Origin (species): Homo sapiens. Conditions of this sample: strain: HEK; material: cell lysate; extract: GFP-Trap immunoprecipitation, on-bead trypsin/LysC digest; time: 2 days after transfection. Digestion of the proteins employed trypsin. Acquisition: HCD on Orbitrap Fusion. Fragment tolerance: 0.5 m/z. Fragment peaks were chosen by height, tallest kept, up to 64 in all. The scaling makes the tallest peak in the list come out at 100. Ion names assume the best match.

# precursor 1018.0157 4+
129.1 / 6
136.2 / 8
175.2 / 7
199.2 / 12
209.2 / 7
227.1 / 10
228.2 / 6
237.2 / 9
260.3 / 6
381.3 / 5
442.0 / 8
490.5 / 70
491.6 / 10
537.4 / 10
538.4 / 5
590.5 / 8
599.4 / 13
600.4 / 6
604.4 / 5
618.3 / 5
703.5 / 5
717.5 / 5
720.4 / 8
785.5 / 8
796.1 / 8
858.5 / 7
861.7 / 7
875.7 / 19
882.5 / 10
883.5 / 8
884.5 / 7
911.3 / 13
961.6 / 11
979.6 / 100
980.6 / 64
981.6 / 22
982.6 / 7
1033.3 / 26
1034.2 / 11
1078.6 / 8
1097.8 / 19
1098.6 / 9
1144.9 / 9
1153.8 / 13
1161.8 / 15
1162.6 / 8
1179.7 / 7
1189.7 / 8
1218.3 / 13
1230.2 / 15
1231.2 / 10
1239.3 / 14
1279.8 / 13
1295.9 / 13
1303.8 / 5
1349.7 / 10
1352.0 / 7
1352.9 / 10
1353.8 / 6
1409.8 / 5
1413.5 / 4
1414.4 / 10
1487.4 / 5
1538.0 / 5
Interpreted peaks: 260.3 is y2, 599.4 is y5, 785.5 is y7, 882.5 is y8, 442.0 is y8^2+, 979.6 is y9, 490.5 is y9^2+, 1078.6 is y10, 537.4 is b5, 703.5 is b13^2+, 796.1 is b15^2+, 861.7 is b16^2+, 911.3 is b17^2+, 1144.9 is b21^2+, 1239.3 is b23^2+, 1295.9 is b24^2+, 129.1 is y1-H2O, 1349.7 is y13-NH3, 1179.7 is b22-H2O^2+, 1230.2 is b23-H2O^2+, 1487.4 is b28-H2O^2+, 961.6 is b18^2+ or y9-H2O, 136.2 is imm(Y), 600.4 is y5 13C, 883.5 is y8 13C, 980.6 is y9 13C
Top candidate: GHDKVPGAWTEINGQMVTFYGSTLLNSSVPPGEPLEIK - 98%
PTMs: none; Explained intensity: 55%; Cleavages seen: 14 of 37; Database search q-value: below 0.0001; Protein: Mitochondrial 10-formyltetrahydrofolate dehydrogenase (ALDH1L2, Q3SY69); Protein positions: 248-285; Order taken from the database: G1-V5, P6-N13, G14-Q15, T18-G21, S22-T23, L25-S28, G32-E33, P34-E36, I37-K38